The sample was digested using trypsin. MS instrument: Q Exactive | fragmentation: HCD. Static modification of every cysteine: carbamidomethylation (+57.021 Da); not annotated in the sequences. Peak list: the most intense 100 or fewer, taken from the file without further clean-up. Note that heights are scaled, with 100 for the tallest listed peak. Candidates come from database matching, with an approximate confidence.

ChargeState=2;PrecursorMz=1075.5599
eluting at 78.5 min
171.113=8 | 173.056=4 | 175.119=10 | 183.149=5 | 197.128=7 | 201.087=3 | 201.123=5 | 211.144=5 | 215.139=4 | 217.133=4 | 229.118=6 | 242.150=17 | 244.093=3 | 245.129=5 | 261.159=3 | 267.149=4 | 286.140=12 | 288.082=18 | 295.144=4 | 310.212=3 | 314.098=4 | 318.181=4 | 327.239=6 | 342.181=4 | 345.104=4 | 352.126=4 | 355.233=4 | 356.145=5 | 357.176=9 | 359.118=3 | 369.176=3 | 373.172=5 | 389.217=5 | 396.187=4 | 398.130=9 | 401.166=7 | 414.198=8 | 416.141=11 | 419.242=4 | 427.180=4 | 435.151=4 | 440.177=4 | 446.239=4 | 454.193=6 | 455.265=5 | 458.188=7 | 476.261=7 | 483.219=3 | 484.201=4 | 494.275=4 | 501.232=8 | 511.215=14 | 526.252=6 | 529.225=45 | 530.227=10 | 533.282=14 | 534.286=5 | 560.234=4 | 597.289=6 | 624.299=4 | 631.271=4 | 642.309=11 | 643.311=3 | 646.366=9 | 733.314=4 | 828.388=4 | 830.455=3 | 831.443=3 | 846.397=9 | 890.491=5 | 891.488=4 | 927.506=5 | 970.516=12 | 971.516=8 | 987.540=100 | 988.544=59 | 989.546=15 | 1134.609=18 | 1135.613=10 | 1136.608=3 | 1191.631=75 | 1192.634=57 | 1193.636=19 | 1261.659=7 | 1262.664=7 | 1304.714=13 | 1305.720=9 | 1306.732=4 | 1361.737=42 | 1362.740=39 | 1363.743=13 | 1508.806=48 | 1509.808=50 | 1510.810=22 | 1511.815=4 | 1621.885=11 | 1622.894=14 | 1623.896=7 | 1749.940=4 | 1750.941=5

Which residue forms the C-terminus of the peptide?
Arginine [R].

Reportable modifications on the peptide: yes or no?
No, none to report.

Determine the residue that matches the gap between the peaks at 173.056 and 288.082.
The residue matching the gap of 115.026 is aspartate (D), residue mass 115.027.

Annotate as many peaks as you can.
y1 +R 175.119, y3 +PF 419.242, y4 +G 476.261, y5 +G 533.282, y6 +L 646.366, y8 +PF 890.491, y9 +P 987.540, y10 +F 1134.609, y11 +G 1191.631, y12 +I 1304.714, y13 +G 1361.737, y14 +F 1508.806, y15 +I 1621.885, y17 +GA 1749.940, b2 +DG 173.056, b3 +D 288.082, b4 +I 401.166, b5 +G 458.188, b6 +A 529.225, b7 +I 642.309, b9 +FG 846.397, y9-NH3 970.516, b5-H2O 440.177, b6-H2O 511.215, b7-H2O 624.299, b9-H2O 828.388, a4 373.172, a6 501.232, int IG 171.113, int DI-CO 201.123, int FP-CO 217.133, int DI 229.118, int IGA 242.150, int FP 245.129, int IF 261.159, int GDI 286.140, int IFG 318.181, int FPP 342.181, int IGAI 355.233, int DIGA 357.176, int GAIF 389.217, int PPFL 455.265, b6 isotope 530.227, y5 isotope 534.286, b7 isotope 643.311, y8 isotope 891.488, y9-NH3 isotope 971.516, y9 isotope 988.544, y9 2nd isotope 989.546, y10 isotope 1135.613, y10 2nd isotope 1136.608, y11 isotope 1192.634, y11 2nd isotope 1193.636, y12 isotope 1305.720, y12 2nd isotope 1306.732, y13 isotope 1362.740, y13 2nd isotope 1363.743, y14 isotope 1509.808, y14 2nd isotope 1510.810, y14 3rd isotope 1511.815, y15 isotope 1622.894, y15 2nd isotope 1623.896, y17 isotope 1750.941

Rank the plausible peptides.
DGDIGAIFGIGFPPFLGGPFR (0.99)

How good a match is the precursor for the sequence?
The mass error is +2.6 ppm, as the calculated m/z is 1075.5571.

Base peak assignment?
At m/z 987.540 the ion is y9, which denotes the last 9 residues (PPFLGGPFR), charge 1+.

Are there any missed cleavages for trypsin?
Zero.

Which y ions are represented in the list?
y1, y3, y4, y5, y6, y8, y9, y10, y11, y12, y13, y14, y15 and y17.